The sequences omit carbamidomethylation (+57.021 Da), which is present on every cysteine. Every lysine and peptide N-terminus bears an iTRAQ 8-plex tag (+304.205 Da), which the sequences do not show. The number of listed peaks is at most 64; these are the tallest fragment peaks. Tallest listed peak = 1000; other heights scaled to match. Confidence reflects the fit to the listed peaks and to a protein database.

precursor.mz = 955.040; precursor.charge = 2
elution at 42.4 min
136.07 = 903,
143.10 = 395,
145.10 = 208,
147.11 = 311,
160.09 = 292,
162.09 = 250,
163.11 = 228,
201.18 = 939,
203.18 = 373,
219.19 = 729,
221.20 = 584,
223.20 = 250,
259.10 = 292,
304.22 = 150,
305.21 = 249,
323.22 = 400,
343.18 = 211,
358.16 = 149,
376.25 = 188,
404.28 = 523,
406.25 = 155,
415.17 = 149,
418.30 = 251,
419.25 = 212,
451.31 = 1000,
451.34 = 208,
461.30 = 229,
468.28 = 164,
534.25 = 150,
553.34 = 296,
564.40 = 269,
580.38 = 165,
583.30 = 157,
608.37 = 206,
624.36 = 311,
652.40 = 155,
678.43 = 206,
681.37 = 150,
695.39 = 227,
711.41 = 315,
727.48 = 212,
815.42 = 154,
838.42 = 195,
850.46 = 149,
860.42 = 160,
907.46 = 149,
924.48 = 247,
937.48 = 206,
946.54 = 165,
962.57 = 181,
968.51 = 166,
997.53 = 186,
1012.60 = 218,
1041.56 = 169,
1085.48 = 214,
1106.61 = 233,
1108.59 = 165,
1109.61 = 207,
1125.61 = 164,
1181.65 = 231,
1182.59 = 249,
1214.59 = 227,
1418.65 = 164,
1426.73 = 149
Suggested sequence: TFASWGIDYLK 99%
Modifications: only the fixed ones; Chemical formula: C77[13C]14H137N19[15N]2O23; Calculated monoisotopic mass: 1908.0607 Da; Intensity explained: 24%; Bonds covered: 7 of 10; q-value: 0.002; Observed mass: 1908.065 Da
Peak annotations:
  451.31 y1
  564.40 y2
  727.48 y3
  1012.60 y6
  553.34 b2
  624.36 b3
  711.41 b4
  1182.59 b8
  1181.65 y7-17
  946.54 parent-17(2+)
  136.07 imm Y

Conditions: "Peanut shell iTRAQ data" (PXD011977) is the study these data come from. The sample was obtained from Arachis hypogaea. Sample details: run type: fraction series; material: shell; extract: high-pH reversed-phase peptide fraction; itraq channels: mixed treatment conditions. Proteins were digested with trypsin. Which instrument? TripleTOF 5600.